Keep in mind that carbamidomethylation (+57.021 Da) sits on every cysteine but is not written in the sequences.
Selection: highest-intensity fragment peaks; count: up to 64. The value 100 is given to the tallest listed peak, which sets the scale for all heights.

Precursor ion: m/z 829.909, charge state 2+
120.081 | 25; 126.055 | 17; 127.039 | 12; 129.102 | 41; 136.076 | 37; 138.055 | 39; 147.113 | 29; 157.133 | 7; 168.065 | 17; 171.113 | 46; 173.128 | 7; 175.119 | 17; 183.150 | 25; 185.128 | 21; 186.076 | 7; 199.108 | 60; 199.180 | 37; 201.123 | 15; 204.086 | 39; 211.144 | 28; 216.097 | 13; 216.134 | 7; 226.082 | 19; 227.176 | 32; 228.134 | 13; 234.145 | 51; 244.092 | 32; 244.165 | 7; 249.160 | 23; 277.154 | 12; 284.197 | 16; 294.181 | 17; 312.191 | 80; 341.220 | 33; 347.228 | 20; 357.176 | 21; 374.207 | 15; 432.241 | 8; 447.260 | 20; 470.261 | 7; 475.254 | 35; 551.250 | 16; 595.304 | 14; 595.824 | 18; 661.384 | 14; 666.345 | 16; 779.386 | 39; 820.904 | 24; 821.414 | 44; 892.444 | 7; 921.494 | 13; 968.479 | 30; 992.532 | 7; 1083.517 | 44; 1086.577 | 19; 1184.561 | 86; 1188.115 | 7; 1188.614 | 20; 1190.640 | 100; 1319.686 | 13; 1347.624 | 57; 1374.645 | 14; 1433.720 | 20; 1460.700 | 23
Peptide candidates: {"TPLYTDFCGGSLISK": "high, 99%"}
Backbone bonds with an ion: 11 of 14
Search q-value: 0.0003
Order not fixed by the main ion series: G9-L12
What each peak is: 147.113 is y1 | 234.145 is y2 | 347.228 is y3 | 661.384 is y7 | 821.414 is y8 | 968.479 is y9 | 1083.517 is y10 | 1184.561 is y11 | 1347.624 is y12 | 1460.700 is y13 | 779.386 is y14^2 | 199.108 is b2 | 312.191 is b3 | 475.254 is b4 | 129.102 is y1-H2O | 216.134 is y2-H2O | 294.181 is b3-H2O | 171.113 is a2 | 284.197 is a3 | 447.260 is a4 | 820.904 is p-H2O^2 | 173.128 is internal SL-CO | 183.150 is internal PL-CO | 199.180 is internal LI-CO | 201.123 is internal SL | 211.144 is internal PL | 227.176 is internal LI | 249.160 is internal LY-CO | 277.154 is internal LY | 374.207 is internal PLY | 120.081 is Imm-F | 136.076 is Imm-Y

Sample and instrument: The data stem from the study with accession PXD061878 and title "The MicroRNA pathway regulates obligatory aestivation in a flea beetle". The analysed material came from Psylliodes chrysocephalus. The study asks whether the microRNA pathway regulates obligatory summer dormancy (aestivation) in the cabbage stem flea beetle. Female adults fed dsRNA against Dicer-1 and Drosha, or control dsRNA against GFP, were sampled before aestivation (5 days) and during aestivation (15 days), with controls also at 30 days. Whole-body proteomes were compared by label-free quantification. Experimental condition: material: whole body, adult females (pool of 4). Digested with trypsin. Instrument used: Q Exactive. Fragmentation used: HCD.